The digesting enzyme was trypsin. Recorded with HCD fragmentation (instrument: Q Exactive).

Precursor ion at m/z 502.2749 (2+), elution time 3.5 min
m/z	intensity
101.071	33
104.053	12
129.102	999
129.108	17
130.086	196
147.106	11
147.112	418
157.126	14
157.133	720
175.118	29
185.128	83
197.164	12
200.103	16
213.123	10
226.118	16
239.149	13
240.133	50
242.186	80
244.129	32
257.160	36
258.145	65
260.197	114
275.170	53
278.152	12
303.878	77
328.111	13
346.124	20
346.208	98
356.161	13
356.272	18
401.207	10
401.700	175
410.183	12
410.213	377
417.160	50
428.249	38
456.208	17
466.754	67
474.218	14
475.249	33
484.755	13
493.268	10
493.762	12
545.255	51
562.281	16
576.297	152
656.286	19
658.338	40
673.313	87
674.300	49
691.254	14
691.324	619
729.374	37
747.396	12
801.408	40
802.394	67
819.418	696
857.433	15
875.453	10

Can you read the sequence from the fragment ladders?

The 2+ precursor at m/z 502.2749 corresponds to a neutral mass of 1002.535 Da.

Take water plus a proton (19.018) as the start and read the y series from the C-terminus:
y1 147.112: +128.094 = K
y2 275.170: +128.058 = Q
y3 346.208: +71.038 = A
y4 475.249: +129.041 = E
y5 576.297: +101.048 = T
y6 691.324: +115.027 = D
y7 819.418: +128.094 = K
Whole peptide (MH+) minus the last y ion: 184.12 = a gap that may be A + L/I (this step gives no order)

We read the b series from the N-terminus, starting from a proton (1.007):
b2 185.128: +184.121 = a gap that may be A + L/I (this step gives no order)
b4 428.249: +243.121 = a gap that may be D + K, or R + S (this step gives no order)
b6 658.338: +230.089 = a gap that may be E + T, or M + V (this step gives no order)
b7 729.374: +71.036 = A
b8 857.433: +128.059 = Q
Final b -> MH+ less water: 128.10 = K

From these steps alone: [184.121]KDTEAQK.

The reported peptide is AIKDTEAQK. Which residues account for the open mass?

AI weighs 184.121, for the gap of 184.121.
Calculated mass 1002.535 Da; observed 1002.535 Da.

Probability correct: 99%
Matched peaks:
imm Q: 101.071
y1-H2O: 129.102
y1-NH3: 130.086
y1: 147.112
a2: 157.133
b2: 185.128
AQ internal: 200.103
IK internal: 242.186
KD internal: 244.129
y2-H2O: 257.160
y2-NH3: 258.145
y2: 275.170
DTE-H2O internal: 328.111
DTE internal: 346.124
y3: 346.208
y7-H2O++: 401.207
y7-NH3++: 401.700
y7++: 410.213
DTEA internal: 417.160
b4: 428.249
y8++: 466.754
KDTE internal: 474.218
y4: 475.249
precursor-H2O++: 493.268
precursor-NH3++: 493.762
y5: 576.297
b6: 658.338
y6-H2O: 673.313
y6-NH3: 674.300
y6: 691.324
b7: 729.374
y7-H2O: 801.408
y7-NH3: 802.394
y7: 819.418
b8: 857.433